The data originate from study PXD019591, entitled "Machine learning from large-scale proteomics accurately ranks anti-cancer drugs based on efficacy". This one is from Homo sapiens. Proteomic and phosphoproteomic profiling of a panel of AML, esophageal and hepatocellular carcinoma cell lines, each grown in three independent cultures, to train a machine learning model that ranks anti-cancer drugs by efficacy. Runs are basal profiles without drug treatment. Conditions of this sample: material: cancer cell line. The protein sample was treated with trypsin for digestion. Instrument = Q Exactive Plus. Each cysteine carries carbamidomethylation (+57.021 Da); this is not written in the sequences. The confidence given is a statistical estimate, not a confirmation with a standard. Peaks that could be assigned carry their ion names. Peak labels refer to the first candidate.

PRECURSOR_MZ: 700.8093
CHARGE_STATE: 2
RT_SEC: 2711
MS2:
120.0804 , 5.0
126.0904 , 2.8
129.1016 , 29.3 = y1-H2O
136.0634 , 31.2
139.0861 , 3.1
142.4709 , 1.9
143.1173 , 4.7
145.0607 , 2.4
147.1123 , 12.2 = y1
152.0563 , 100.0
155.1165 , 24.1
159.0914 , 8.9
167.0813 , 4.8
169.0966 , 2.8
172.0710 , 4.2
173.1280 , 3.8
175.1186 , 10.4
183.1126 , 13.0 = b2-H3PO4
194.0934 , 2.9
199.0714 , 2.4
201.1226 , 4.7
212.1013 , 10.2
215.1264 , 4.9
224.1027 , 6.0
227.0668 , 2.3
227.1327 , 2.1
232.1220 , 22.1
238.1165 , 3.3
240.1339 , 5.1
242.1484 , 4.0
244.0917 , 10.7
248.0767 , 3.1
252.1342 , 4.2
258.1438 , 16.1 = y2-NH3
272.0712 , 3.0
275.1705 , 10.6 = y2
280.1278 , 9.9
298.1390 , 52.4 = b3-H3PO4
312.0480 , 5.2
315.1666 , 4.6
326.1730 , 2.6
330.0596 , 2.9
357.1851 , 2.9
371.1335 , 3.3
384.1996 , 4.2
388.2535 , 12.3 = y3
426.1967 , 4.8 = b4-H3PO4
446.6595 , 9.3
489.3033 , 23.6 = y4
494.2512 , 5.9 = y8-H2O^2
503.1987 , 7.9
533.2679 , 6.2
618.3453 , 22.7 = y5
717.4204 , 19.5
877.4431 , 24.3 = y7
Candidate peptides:
#1 S[Phospho]LDQCVETLQK (99%)
Elemental formula: C54H94N15O24PS; Calculated monoisotopic mass: 1399.6054 Da; Share of listed intensity explained: 37%; Bonds covered: 6 of 10; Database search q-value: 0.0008; Source protein: Zinc finger CCCH-type with G patch domain-containing protein (ZGPAT, Q8N5A5); Observed mass: 1399.604 Da